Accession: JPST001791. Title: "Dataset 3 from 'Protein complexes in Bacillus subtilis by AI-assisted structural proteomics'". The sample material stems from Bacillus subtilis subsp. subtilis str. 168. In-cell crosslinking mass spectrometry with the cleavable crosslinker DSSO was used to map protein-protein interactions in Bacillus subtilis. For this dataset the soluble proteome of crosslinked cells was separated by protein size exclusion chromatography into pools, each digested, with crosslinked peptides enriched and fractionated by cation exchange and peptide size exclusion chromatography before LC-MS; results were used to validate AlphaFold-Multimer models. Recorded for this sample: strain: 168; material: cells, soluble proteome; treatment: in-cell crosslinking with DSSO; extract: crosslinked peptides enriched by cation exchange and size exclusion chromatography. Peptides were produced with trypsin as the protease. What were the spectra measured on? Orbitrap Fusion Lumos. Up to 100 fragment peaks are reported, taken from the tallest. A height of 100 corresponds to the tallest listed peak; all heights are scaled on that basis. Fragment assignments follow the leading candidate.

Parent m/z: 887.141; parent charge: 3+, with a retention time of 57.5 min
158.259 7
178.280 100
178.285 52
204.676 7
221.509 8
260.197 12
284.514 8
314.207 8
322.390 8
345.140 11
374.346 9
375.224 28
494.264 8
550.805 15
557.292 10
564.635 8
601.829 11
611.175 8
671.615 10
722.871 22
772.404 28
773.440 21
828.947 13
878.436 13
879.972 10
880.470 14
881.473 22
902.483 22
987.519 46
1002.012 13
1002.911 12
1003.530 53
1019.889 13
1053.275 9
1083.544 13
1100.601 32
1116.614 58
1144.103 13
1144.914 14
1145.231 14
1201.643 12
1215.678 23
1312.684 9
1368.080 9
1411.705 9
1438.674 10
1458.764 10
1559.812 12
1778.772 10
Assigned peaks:
1116.61  y10
1003.53  y9
987.52  b9
1100.60  b10
375.22  y3
772.40  b15²⁺
1215.68  y11
902.48  y8
881.47  prec-NH3³⁺
722.87  b14²⁺
773.44  y7
550.81  b10²⁺
828.95  b16²⁺
1559.81  y15
1201.64  b11
260.20  y2
345.14  internal TGGE
1458.76  y14
314.21  internal VLT
494.26  b9²⁺
Match: KAM[Oxidation]LEDIAVLTGGEVITEDLGLDLK
Reliability: 0.90
PTMs: oxidation on M3
Share of listed intensity explained: 51%
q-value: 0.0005
Protein: Chaperonin GroEL (groEL, P28598)
Protein's organism: Bacillus subtilis
Neutral mass: 2658.401 Da
Stretches of unproven order: K1-V9, G12-E14, D19-L22, L24-K25